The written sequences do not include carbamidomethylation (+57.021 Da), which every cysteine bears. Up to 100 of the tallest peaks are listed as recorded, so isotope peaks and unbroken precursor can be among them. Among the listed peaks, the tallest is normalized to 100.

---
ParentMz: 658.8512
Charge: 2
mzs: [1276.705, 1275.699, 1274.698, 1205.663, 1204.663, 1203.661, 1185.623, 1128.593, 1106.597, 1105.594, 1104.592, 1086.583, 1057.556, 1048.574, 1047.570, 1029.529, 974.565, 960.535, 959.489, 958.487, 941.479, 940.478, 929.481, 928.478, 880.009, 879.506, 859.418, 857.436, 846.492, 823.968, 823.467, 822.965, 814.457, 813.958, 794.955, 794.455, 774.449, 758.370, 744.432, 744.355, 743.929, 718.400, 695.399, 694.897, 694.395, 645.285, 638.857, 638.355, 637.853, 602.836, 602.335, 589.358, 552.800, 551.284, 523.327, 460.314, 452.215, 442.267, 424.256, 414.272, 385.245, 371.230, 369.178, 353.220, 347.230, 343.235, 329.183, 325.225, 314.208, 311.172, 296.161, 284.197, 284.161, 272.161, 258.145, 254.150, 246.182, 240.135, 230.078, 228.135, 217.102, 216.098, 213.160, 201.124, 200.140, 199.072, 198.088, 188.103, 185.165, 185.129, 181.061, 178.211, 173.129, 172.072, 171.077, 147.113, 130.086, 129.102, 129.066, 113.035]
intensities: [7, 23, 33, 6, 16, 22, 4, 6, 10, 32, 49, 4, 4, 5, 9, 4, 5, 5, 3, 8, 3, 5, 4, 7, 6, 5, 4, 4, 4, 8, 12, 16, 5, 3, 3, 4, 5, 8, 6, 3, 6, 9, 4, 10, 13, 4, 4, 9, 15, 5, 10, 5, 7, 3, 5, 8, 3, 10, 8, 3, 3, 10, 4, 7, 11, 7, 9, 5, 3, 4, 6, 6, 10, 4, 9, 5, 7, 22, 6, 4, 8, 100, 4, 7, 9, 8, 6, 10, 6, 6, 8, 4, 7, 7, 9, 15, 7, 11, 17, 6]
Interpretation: (ac)-AVGSNKEEITVK - very likely, 90%
Chemical formula: C56H97N15O21
Precursor error: -8.0 ppm
Matched intensity: 29%
Residues the ladder does not order: none
Labelled peaks:
147.11: y1+
246.18: y2+
347.23: y3+
460.31: y4+
589.36: y5+
718.40: y6+
846.49: y7+
960.54: y8+
1047.57: y9+
1104.59: y10+
552.80: y10++
1203.66: y11+
602.34: y11++
129.10: y1-H2O+
130.09: y1-NH3+
1086.58: y10-H2O+
185.13: a2+
314.21: int ITV
602.84: y11++ isotope
1048.57: y9+ isotope
1105.59: y10+ isotope
1106.60: y10+ 2nd isotope
1204.66: y11+ isotope
1205.66: y11+ 2nd isotope

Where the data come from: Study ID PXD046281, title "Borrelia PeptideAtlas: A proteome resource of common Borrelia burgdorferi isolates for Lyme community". Biological source: Borreliella burgdorferi.